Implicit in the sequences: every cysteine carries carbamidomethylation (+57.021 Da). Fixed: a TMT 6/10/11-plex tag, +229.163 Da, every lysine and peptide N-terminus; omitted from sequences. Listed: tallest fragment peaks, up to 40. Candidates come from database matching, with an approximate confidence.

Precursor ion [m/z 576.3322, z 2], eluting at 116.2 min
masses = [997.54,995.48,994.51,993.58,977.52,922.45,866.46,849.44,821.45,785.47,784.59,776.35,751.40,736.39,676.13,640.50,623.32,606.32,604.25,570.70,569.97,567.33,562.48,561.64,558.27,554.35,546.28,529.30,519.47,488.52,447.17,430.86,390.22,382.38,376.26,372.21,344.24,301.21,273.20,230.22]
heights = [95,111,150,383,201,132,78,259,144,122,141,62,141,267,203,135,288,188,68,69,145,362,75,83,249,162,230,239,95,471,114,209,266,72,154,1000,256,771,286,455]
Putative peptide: TYELLQR (confident, 98%)
Molecular formula: C49[13C]4H87N12[15N]O15
Cleavages seen: 5 of 6
Cleavage: one end was not made by the enzyme
Stretches of unproven order: Y2-E3
Assigned peaks: y(4) = 529.30 | y(6) = 821.45 | b(3) = 623.32 | b(4) = 736.39 | b(5) = 849.44 | b(6) = 977.52 | b(3)-NH3 = 606.32 | precursor-H2O²⁺ = 567.33

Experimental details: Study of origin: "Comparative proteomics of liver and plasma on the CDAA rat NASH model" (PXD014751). Organism(s): Rattus norvegicus. Sample details: strain: Han Wistar (RjHan:WI); time: 12 weeks on diet; diet: CDAA and CSAA animals mixed in one TMT plex. For digestion, trypsin was used. Fragmentation was carried out by CID, with Orbitrap Fusion Lumos as the instrument. Low-resolution MS/MS; allow 0.5 m/z on fragment masses.